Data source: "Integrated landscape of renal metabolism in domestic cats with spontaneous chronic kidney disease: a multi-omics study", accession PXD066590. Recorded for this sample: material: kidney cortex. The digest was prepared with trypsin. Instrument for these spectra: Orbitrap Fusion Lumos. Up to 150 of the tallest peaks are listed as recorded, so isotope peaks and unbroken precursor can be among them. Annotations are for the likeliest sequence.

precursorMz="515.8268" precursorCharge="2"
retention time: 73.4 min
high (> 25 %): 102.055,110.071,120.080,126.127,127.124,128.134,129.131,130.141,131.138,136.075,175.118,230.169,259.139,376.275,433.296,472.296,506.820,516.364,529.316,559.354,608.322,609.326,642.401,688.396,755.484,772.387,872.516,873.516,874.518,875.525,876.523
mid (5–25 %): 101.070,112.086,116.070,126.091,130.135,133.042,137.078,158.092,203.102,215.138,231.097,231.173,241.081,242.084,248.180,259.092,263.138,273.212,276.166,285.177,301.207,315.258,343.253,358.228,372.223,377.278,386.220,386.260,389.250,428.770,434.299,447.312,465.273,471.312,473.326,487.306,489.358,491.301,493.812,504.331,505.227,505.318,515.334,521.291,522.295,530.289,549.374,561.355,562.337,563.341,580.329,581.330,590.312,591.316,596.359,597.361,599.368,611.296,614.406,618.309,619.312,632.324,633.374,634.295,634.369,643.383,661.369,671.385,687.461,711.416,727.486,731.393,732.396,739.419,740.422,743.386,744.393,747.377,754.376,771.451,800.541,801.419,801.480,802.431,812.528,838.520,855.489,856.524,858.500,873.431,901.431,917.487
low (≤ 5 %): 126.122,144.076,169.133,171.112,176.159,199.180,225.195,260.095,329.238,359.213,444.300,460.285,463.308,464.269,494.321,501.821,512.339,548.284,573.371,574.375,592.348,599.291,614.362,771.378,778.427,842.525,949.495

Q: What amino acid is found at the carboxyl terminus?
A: Arginine, symbol R.

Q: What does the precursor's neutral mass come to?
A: The expression (m/z − 1.00728) × 2 evaluates to 1029.639 Da.

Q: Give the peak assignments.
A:
| m/z | ion |
|---|---|
| 642.40 | b4 |
| 128.13 | reporter ion |
| 230.17 | cleaved tag |
| 175.12 | y1 |
| 127.12 | reporter ion |
| 131.14 | reporter ion |
| 130.14 | reporter ion |
| 126.13 | reporter ion |
| 755.48 | b5 |
| 129.13 | reporter ion |
| 529.32 | b3 |
| 472.30 | b2 |
| 102.06 | immonium E |
| 259.14 | y2-NH3 |
| 688.40 | y6 |
| 506.82 | precursor-H2O²⁺ |
| 559.35 | y5 |
| 614.41 | a4 |
| 856.52 | b6 |
| 343.25 | b1 |
| 315.26 | a1 |
| 158.09 | y1-NH3 |
| 838.52 | b6-H2O |
| 112.09 | immonium R-NH3 |
| 372.22 | y3-NH3 |
| 727.49 | a5 |
| 231.17 | cleaved tag iso1 |
| 276.17 | y2 |
| 389.25 | y3 |
| 130.14 | reporter ion |
| 444.30 | a2 |
| 126.12 | reporter ion |

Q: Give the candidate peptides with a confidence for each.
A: [TMT6plex]-LEGIITR 95%

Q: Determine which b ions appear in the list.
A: b1, b2, b3, b4, b5 and b6.

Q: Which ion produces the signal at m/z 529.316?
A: Ion b3 is the peak at m/z 529.316: the first 3 residues (LEG), charge 1+.

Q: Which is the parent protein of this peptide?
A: Structural maintenance of chromosomes protein (SMC3, A0ABI7W0R9), residues 821 to 827.

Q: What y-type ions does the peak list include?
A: y1, y2, y3, y5 and y6.